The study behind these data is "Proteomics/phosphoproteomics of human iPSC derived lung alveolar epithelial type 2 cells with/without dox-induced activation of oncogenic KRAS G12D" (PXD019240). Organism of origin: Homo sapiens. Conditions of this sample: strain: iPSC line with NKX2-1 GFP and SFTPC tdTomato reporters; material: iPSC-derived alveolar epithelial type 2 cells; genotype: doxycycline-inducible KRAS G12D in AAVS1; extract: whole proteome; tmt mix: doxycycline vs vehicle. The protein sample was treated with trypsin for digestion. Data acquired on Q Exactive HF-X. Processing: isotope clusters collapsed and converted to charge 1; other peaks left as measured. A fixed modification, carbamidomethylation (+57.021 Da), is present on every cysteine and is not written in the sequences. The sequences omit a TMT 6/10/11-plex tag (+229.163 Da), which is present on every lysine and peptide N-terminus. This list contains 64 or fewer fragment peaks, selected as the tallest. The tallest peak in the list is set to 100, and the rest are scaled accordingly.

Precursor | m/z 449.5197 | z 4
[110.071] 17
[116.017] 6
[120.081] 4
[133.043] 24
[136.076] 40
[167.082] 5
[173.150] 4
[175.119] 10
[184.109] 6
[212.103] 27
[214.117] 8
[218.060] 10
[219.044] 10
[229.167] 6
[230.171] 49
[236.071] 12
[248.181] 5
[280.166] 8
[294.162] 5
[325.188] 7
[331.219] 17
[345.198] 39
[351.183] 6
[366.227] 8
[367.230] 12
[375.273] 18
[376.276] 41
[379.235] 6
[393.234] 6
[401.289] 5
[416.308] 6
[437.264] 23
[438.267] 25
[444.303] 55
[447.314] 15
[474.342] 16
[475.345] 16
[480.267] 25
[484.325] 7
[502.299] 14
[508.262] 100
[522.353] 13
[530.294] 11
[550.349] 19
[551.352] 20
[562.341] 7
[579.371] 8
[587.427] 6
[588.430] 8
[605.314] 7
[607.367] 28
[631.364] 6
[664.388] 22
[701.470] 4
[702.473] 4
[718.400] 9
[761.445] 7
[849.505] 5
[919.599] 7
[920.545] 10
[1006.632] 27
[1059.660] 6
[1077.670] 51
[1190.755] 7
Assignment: DYPLASKDAK
Reliability: 99%
Modified residues: only the fixed ones; Molecular formula: C73[13C]12H138N15[15N]3O23; Precursor mass error: +0.1 ppm; Cleavages seen: 9 of 9
Peaks accounted for: {"b2": 508.262, "y6": 1077.670, "intact tag": 230.171, "y1": 376.276, "Y immonium": 136.076, "b1": 345.198, "y5": 1006.632, "a2": 480.267, "y2": 447.314, "b4": 718.400, "y3": 562.341, "b3": 605.314, "y7": 1190.755, "y4": 919.599, "y6-H2O": 1059.660, "internal-ASKD": 631.364}